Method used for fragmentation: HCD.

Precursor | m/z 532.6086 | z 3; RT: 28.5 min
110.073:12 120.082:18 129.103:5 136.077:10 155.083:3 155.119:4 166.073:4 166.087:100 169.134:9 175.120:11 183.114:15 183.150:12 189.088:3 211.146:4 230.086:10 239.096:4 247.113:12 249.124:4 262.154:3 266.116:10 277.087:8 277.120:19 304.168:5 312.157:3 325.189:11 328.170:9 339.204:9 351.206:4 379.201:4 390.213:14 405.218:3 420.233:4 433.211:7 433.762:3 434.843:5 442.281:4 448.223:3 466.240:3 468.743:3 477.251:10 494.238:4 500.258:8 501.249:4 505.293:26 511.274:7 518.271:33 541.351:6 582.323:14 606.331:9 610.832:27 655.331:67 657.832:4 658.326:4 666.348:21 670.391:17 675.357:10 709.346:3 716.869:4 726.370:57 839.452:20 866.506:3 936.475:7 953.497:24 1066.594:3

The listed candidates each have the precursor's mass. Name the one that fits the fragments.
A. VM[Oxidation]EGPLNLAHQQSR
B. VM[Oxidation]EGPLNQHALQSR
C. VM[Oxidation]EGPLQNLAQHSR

Result: A, VM[Oxidation]EGPLNLAHQQSR. Matches (b and y ions) = 16 for A, 12 for B and 9 for C.

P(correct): 99%
Marked peaks: 110.07 imm. H | 155.08 int(GP) | 175.12 y1+ | 183.11 b2-CH4SO+ | 183.15 int(PL-CO) | 211.15 int(PL) | 247.11 b2+ | 262.15 y2+ | 277.09 int(M[Oxidation]E) | 312.16 b3-CH4SO+ | 325.19 int(PLN) | 328.17 y5++ | 390.21 y3+ | 420.23 y7++ | 468.74 y8-NH3++ | 477.25 y8++ | 500.26 y4-H2O+ | 501.25 y4-NH3+ | 511.27 parent-CH4SO+++ | 518.27 y4+ | 582.32 y10++ | 610.83 y11++ | 655.33 y5+ | 666.35 y12-H2O++ | 675.36 y12++ | 709.35 y6-NH3+ | 726.37 y6+ | 839.45 y7+ | 936.48 y8-NH3+ | 953.50 y8+ | 1066.59 y9+